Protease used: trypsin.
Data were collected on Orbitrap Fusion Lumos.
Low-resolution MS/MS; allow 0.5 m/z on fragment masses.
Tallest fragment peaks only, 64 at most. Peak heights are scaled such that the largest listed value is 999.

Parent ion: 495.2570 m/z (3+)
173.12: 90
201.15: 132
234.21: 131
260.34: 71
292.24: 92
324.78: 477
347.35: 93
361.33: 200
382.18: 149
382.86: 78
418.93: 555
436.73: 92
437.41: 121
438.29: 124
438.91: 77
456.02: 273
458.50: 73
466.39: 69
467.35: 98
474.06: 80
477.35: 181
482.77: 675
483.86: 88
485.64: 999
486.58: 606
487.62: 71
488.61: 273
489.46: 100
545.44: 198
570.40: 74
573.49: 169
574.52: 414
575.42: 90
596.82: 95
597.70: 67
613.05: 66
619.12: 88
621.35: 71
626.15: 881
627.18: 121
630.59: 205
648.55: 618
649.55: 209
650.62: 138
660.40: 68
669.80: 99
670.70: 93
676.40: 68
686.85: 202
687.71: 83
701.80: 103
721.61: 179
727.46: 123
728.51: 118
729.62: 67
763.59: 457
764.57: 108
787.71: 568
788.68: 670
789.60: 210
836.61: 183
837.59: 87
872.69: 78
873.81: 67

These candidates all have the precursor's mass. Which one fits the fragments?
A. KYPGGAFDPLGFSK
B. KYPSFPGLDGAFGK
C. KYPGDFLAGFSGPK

KYPGGAFDPLGFSK, choice A. Matched b and y ions stand at 17 for A, 5 for B and 3 for C.

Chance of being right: 0.99
Ions assigned:
* 234.21 = y2 +SK
* 438.29 = y4 +GF
* 648.55 = y6 +PL
* 324.78 = y6++
* 763.59 = y7 +D
* 456.02 = y8++ +F
* 574.52 = b6
* 721.61 = b7 +F
* 836.61 = b8 +D
* 418.93 = b8++
* 467.35 = b9++ +P
* 626.15 = b12++ +LGF
* 630.59 = y6-H2O
* 458.50 = b9-H2O++
* 361.33 = b7++ or a3
* 669.80 = b13++ or y13-H2O++
* 575.42 = b6 isotope
* 649.55 = y6 isotope
* 764.57 = y7 isotope
* 837.59 = b8 isotope